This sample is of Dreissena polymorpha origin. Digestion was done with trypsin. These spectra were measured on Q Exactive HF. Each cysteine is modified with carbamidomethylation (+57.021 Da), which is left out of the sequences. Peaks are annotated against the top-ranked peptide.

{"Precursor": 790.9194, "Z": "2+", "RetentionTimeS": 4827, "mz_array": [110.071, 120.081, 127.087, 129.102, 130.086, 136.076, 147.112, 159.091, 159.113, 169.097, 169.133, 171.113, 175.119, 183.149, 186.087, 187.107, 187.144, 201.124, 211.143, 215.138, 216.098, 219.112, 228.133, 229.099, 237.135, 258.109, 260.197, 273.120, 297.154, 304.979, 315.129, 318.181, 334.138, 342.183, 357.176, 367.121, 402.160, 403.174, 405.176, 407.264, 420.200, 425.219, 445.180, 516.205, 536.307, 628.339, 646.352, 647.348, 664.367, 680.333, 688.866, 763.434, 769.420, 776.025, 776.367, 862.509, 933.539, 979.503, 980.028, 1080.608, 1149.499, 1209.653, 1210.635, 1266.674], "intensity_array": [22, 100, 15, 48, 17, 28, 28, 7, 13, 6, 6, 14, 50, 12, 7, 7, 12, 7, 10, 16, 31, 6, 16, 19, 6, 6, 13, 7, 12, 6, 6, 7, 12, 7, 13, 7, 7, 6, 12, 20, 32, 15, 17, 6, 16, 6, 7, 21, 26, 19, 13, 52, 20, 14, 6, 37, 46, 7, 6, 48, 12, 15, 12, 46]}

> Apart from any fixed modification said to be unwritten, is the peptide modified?
Negative.

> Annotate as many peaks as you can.
120.081 = F immonium, 129.102 = y1-H2O, 130.086 = y1-NH3, 147.112 = y1, 159.113 = a2, 169.097 = b2-H2O, 171.113 = internal-AV, 186.087 = internal-QG, 187.107 = b2, 216.098 = internal-SQ, 219.112 = internal-FA, 228.133 = internal-VQ, 258.109 = internal-QE, 260.197 = y2, 273.120 = internal-SQG, 297.154 = b3-H2O, 315.129 = internal-QGE, 318.181 = internal-FAV, 334.138 = internal-GEF, 357.176 = internal-VQE, 402.160 = internal-SQGE, 405.176 = internal-QEF, 407.264 = y3, 536.307 = y4, 646.352 = y5-H2O, 664.367 = y5, 688.866 = y12-H2O++, 763.434 = y6, 862.509 = y7, 933.539 = y8, 1080.608 = y9, 1209.653 = y10, 1266.674 = y11

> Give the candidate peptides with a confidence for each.
VSQGEFAVVQEFLK
Assignment confidence: very strong
Runners-up: n/a

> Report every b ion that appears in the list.
b2.

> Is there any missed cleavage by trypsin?
None were missed.

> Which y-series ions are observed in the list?
y1, y2, y3, y4, y5, y6, y7, y8, y9, y10 and y11.